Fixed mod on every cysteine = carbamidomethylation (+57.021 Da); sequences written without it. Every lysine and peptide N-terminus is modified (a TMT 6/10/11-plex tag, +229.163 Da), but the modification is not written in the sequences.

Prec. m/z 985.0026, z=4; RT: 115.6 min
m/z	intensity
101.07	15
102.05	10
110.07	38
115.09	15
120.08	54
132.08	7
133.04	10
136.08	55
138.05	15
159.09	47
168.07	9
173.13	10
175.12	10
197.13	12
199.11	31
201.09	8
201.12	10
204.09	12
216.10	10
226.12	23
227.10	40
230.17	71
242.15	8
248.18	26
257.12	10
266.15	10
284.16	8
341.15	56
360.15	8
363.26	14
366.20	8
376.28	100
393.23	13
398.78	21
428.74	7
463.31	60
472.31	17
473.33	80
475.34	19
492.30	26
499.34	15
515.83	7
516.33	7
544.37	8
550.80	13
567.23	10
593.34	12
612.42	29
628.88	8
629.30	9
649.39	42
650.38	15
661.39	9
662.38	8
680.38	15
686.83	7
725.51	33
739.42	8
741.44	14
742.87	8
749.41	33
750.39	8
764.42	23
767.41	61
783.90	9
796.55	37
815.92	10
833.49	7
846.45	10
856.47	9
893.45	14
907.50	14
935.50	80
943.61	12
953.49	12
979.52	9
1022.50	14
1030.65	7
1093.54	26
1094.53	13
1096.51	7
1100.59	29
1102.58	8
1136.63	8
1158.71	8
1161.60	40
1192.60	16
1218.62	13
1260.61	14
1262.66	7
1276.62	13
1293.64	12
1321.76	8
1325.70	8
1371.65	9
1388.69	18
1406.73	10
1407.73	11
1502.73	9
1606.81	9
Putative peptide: YVTSSPAPEPQDPSVYFVHSILTVAEEDWSK (0.99)
PTMs: only the fixed ones | Chemical formula: C175[13C]8H272N38[15N]2O56 | Theoretical neutral mass: 3935.9875 Da | Error: -1.6 ppm | Explained intensity: 61% | Cleavages seen: 18 of 30 | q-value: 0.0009 | Precursor neutral mass: 3935.981 Da
Peak labels:
m/z 376.28: y1 +K
m/z 463.31: y2 +S
m/z 649.39: y3 +W
m/z 764.42: y4 +D
m/z 893.45: y5 +E
m/z 1022.50: y6 +E
m/z 1093.54: y7 +A
m/z 1192.60: y8 +V
m/z 1293.64: y9 +T
m/z 1406.73: y10 +L
m/z 1218.62: y19 2+
m/z 1388.69: y22 2+ +PQD
m/z 393.23: b1 +Y
m/z 492.30: b2 +V
m/z 593.34: b3 +T
m/z 680.38: b4 +S
m/z 767.41: b5 +S
m/z 935.50: b7 +PA
m/z 1161.60: b9 +PE
m/z 1276.62: y9-NH3
m/z 662.38: b4-H2O
m/z 749.41: b5-H2O
m/z 846.45: b6-H2O
m/z 739.42: a5
m/z 907.50: a7
m/z 173.13: VT-CO internal
m/z 199.11: PE-CO internal
m/z 201.09: AE internal
m/z 201.12: VT internal
m/z 226.12: PQ internal
m/z 227.10: PE internal
m/z 266.15: PAP internal
m/z 284.16: PSV internal
m/z 341.15: PQD internal
m/z 101.07: immonium Q
m/z 102.05: immonium E
m/z 110.07: immonium H
m/z 120.08: immonium F
m/z 136.08: immonium Y
m/z 159.09: immonium W
m/z 230.17: whole tag
m/z 1407.73: y10 13C
Probably mixed in: GLVLIAFSQYLQQCPFDEHVK (3+, m/z 984.20): y2 475.34, b3 499.34, b4 612.42, b5 725.51, b6 796.55, y5 856.47, b7 943.61, b8 1030.65, y7 1100.59, b10 1321.76

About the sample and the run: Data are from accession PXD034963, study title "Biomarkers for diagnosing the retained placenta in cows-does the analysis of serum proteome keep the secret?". This sample is of Bos taurus origin. The sample: material: serum; time: 12-24 h after calving; mixed groups: retained placenta and physiologic puerperium samples plus pooled internal standard. Proteins were digested with trypsin. Instrument of acquisition: Q Exactive.